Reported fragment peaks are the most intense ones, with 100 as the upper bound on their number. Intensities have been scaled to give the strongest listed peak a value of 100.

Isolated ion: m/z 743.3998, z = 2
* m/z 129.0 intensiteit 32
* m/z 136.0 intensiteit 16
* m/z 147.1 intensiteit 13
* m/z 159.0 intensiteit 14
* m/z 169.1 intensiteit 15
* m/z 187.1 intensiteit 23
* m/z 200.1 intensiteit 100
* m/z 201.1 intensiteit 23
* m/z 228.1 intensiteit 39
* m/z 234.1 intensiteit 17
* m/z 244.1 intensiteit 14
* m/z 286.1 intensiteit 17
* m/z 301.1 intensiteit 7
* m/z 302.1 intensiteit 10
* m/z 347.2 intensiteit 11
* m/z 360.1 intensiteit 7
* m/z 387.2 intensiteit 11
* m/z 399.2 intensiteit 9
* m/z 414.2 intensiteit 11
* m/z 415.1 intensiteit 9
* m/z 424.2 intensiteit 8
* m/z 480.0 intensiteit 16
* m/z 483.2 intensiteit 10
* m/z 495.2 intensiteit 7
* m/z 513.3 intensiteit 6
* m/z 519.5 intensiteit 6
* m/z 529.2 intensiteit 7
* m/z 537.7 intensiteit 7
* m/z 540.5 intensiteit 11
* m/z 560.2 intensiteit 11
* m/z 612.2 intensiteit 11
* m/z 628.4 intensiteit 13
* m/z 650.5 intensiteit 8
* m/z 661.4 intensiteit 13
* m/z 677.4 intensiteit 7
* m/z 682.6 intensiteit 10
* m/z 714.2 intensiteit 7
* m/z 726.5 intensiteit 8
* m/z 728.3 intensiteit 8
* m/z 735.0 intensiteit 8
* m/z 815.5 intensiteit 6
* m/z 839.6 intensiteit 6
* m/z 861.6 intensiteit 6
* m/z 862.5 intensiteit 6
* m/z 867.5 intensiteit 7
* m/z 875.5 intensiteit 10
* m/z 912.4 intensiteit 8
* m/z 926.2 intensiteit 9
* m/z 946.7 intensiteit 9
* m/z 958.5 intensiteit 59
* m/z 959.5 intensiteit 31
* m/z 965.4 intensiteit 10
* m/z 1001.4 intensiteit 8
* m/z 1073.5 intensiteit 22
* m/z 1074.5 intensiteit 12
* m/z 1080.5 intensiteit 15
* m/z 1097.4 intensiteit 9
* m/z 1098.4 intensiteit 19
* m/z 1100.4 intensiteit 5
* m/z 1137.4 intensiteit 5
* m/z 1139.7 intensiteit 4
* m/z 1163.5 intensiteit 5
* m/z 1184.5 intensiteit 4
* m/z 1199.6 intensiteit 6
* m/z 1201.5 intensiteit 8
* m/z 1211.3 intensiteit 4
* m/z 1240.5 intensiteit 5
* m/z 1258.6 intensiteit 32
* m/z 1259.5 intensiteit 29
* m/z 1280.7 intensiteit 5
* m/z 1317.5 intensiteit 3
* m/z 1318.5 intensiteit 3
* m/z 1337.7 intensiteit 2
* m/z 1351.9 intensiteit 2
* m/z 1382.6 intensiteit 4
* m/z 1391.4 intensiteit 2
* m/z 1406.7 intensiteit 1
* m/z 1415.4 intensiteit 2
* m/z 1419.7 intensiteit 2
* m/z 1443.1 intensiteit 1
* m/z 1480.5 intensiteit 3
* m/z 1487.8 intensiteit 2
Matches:
1. NIGQDPSLTNVLSK (0.99)
PTMs: none
Monoisotopic mass: 1484.7835 Da
Precursor mass error: +1.1 ppm
Matched intensity: 48%
Cleavages seen: 10 of 13
Order taken from the database: N1-I2, S7-L8, N10-V11
Assigned peaks: {"200.1": "a2+", "958.5": "y9+", "228.1": "b2+", "129.0": "y1-H2O+", "1258.6": "y12+", "959.5": "y9+ 13C", "1259.5": "y12+ 13C", "1073.5": "y10+", "234.1": "y2+", "480.0": "y9++", "661.4": "y6+", "147.1": "y1+", "1074.5": "y10+ 13C", "347.2": "y3+", "560.2": "y5+", "1201.5": "y11+", "677.4": "y13-H2O++", "861.6": "y8+", "1240.5": "y12-H2O+", "1184.5": "y11-NH3+", "1139.7": "b11+"}

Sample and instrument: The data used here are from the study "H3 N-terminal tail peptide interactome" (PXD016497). Sample organism: Xenopus laevis. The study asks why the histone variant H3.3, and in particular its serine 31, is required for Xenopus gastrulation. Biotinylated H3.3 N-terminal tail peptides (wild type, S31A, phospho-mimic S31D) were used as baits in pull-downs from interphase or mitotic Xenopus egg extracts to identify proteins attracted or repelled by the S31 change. Conditions of this sample: material: egg extract; extract: biotinylated H3.3 N-terminal tail peptide pull-down, streptavidin beads. For digestion, trypsin was used. The measurements used Orbitrap Fusion as the mass spectrometer and HCD for fragmentation. Fragment tolerance: 0.5 m/z.